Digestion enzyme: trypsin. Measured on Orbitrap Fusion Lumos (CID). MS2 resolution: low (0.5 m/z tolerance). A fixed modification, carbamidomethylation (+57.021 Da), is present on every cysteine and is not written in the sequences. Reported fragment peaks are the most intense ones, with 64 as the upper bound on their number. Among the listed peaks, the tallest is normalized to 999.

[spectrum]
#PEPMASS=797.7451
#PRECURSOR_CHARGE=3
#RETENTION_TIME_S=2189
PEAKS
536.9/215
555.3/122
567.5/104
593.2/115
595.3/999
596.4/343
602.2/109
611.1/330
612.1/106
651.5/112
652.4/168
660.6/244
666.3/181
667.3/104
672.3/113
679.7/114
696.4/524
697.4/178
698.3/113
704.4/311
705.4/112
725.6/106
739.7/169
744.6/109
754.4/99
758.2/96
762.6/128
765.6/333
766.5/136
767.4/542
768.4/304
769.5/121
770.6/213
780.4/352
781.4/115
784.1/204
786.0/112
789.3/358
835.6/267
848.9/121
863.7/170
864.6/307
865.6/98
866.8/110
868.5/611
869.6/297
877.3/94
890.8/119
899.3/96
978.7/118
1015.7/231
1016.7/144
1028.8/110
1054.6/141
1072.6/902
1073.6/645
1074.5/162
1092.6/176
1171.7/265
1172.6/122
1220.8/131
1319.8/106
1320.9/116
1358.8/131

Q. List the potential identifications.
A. TGGTIHVVVNNQVGFTATPHEGR (prob. 99%)

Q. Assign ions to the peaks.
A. 567.5 -> b(6), 595.3 -> y(5), 596.4 -> y(5)+i, 611.1 -> b(12)²⁺, 651.5 -> b(13)-H2O²⁺, 660.6 -> b(13)²⁺, 666.3 -> b(7), 667.3 -> b(7)+i, 696.4 -> y(6), 697.4 -> y(6)+i, 762.6 -> b(15)²⁺, 765.6 -> b(8), 766.5 -> b(8)+i, 767.4 -> y(7), 768.4 -> y(7)+i, 863.7 -> y(16)²⁺, 864.6 -> b(9), 865.6 -> b(9)+i, 868.5 -> y(8), 869.6 -> y(8)+i, 899.3 -> b(18)²⁺, 978.7 -> b(10), 1015.7 -> y(9), 1016.7 -> y(9)+i, 1054.6 -> y(10)-H2O, 1072.6 -> y(10), 1073.6 -> y(10)+i, 1092.6 -> b(11), 1171.7 -> y(11), 1172.6 -> y(11)+i, 1220.8 -> b(12), 1319.8 -> b(13), 1358.8 -> b(14)-H2O

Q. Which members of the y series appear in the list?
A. y5, y6, y7, y8, y9, y10, y11 and y16.

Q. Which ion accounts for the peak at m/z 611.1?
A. The peak at m/z 611.1 is the ion b(12)²⁺, which here means the first 12 residues (TGGTIHVVVNNQ), charge 2+.